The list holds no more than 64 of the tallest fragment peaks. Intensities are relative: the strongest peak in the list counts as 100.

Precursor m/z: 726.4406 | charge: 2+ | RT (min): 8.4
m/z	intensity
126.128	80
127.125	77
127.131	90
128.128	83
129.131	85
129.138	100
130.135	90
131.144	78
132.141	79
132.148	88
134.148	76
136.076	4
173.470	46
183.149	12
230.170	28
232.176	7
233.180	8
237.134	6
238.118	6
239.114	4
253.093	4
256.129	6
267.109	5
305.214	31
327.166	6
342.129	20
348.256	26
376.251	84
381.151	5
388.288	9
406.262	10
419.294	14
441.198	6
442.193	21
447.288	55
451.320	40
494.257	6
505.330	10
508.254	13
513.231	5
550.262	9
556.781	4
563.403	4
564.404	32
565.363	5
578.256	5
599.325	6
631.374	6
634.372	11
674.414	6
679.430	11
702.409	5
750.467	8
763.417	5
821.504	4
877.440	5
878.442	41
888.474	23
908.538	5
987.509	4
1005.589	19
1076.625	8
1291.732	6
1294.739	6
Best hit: [iTRAQ8plex]-AAPSAADIK[iTRAQ8plex]
Est. probability: 99%
PTMs: an iTRAQ 8-plex tag on the N-terminus and an iTRAQ 8-plex tag on K9 | Formula: C50[13C]14H110N16[15N]2O19 | Precursor mass error: +4.2 ppm | Intensity explained: 25% | Cleavages seen: 8 of 8 | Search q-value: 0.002 | Protein: Large ribosomal subunit protein P2B (RPP2B, P02400) | Neutral mass: 1450.867 Da | Specificity: one end was not made by the enzyme | Order not fixed by the main ion series: none
Annotation: 451.32 y(1), 564.40 y(2), 679.43 y(3), 750.47 y(4), 821.50 y(5), 908.54 y(6), 1005.59 y(7), 1076.63 y(8), 376.25 b(1), 447.29 b(2), 631.37 b(4), 702.41 b(5), 888.47 b(7), 348.26 a(1), 419.29 a(2), 674.41 a(5), 238.12 int. APS-H2O, 256.13 int. APS, 327.17 int. APSA, 442.19 int. PSAAD, 305.21 cleaved tag

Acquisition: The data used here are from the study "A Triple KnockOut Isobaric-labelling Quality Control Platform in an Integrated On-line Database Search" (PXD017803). Organism of origin: Saccharomyces cerevisiae. Digestion of the proteins employed trypsin. Peptides were fragmented with HCD.